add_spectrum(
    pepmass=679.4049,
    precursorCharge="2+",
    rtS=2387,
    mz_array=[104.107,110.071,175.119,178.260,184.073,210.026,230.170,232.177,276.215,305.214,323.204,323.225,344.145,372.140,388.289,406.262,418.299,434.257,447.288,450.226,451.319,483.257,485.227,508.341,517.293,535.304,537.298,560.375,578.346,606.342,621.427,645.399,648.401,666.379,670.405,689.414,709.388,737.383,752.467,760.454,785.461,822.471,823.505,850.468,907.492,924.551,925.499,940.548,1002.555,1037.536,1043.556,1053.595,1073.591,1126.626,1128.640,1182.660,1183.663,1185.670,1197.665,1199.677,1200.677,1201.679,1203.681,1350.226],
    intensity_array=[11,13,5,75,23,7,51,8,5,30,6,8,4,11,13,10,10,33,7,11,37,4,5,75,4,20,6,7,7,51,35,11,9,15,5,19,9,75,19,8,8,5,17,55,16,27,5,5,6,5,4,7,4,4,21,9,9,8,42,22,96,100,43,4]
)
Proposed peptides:
1. (+304.21)-ETAMIGK(+304.21)	99%
Modified residues: a TMTpro tag on the N-terminus and a TMTpro tag on K7 | Molecular formula: C47[13C]14H106N10[15N]4O17S | Theoretical neutral mass: 1356.7932 Da | Error: +1.5 ppm | Share of listed intensity explained: 41% | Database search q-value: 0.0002 | Source protein: Striatin (Strn, O55106) | Species: Mus musculus
Labelled peaks: 508.341 -> y2; 737.383 -> b4; 850.468 -> b5; 606.342 -> b3; 451.319 -> y1; 621.427 -> y3; 434.257 -> b1; 305.214 -> intact tag; 924.551 -> y6; 535.304 -> b2; 752.467 -> y4; 823.505 -> y5; 907.492 -> b6; 406.262 -> a1; 709.388 -> a4; 578.346 -> a3; 670.405 -> precursor-H2O++; 822.471 -> a5; 517.293 -> b2-H2O

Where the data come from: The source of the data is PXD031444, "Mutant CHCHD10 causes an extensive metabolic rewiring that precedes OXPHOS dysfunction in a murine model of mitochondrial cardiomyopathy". The origin of the sample is Mus musculus. Experimental condition: material: heart. The proteins had been digested by trypsin. MS/MS on Orbitrap Fusion Lumos, fragmentation by HCD.